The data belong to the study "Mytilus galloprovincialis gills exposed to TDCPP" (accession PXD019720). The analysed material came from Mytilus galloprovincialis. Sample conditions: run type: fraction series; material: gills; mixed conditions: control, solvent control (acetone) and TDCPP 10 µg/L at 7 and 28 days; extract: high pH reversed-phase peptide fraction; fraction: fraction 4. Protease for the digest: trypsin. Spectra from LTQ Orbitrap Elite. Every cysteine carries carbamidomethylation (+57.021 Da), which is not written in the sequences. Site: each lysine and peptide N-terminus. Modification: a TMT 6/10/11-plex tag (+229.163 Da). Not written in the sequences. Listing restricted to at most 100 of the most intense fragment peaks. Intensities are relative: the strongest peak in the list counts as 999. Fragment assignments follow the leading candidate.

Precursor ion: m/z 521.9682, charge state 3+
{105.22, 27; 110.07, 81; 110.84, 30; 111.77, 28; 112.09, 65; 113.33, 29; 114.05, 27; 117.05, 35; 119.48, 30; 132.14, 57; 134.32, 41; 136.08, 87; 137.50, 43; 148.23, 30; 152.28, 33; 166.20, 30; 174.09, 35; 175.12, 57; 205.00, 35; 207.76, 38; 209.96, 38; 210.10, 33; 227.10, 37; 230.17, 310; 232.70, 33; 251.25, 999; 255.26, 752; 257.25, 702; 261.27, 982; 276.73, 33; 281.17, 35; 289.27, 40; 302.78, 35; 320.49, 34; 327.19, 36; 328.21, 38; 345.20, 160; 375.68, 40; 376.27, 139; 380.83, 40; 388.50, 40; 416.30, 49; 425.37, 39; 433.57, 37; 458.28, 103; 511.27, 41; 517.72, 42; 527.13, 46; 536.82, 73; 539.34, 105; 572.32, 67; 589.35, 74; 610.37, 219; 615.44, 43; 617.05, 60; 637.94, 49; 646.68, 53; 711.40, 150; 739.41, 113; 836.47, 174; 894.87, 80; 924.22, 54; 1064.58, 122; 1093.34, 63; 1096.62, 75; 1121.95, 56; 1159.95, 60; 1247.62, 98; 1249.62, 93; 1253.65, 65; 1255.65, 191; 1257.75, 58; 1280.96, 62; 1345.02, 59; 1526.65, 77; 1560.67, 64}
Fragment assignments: 112.09 -> immonium R-NH3 | 136.08 -> immonium Y | 230.17 -> cleaved tag | 345.20 -> b1 | 376.27 -> y1 | 458.28 -> b2 | 539.34 -> y2 | 572.32 -> b3 | 610.37 -> y3 | 711.40 -> b4-NH3 | 739.41 -> y4 | 836.47 -> y5
What it could be:
  DLNRPEAYK | 99%
Chemical formula: C64[13C]8H116N16[15N]2O20
Theoretical neutral mass: 1562.8822 Da
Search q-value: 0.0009
Precursor neutral mass: 1562.883 Da
Order not shown by the fragments: none